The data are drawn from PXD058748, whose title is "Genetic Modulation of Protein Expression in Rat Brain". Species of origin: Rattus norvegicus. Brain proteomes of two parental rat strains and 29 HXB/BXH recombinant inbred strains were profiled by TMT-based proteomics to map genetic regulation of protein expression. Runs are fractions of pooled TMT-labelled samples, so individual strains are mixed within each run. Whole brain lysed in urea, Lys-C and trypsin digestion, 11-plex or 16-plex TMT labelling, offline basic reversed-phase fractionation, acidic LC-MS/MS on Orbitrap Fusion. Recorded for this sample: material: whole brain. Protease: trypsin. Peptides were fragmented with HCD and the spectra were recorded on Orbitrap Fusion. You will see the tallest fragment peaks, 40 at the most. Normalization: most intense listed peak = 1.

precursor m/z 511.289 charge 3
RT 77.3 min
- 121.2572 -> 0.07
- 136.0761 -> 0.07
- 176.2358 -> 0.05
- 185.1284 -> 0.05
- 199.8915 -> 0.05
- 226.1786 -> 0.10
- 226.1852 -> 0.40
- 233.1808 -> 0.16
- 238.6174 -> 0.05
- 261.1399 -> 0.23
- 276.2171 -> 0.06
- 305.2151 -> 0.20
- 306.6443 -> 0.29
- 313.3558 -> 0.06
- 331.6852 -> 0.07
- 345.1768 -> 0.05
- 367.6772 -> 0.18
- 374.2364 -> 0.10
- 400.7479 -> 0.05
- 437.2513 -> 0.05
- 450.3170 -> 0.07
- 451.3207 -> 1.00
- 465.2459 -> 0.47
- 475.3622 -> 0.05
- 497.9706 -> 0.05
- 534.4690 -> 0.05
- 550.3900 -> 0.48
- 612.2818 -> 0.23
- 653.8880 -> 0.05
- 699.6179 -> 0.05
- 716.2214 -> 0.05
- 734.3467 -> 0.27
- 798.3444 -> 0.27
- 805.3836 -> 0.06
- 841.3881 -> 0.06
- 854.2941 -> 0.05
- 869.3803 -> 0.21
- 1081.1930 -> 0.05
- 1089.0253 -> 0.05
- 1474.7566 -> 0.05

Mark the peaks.
451.3207 is y1 | 550.3900 is y2 | 465.2459 is b1 | 612.2818 is b2 | 798.3444 is b4 | 869.3803 is b5 | 734.3467 is b4-CH4SO | 805.3836 is b5-CH4SO | 437.2513 is a1 | 841.3881 is a5 | 185.1284 is internal AL | 305.2151 is tag ion

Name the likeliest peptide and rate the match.
(+304.21)-C(+57.02)M(+15.99)ADALVK(+304.21)
Probability correct: 0.99

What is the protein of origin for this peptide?
MICOS complex subunit Mic10 (Micos10, B2RYW8), residues 13 to 20.

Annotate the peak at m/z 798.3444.
m/z 798.3444 is b4: the first 4 residues (CMAD), charge 1+.

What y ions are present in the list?
y1 and y2.

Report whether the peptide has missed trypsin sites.
Zero.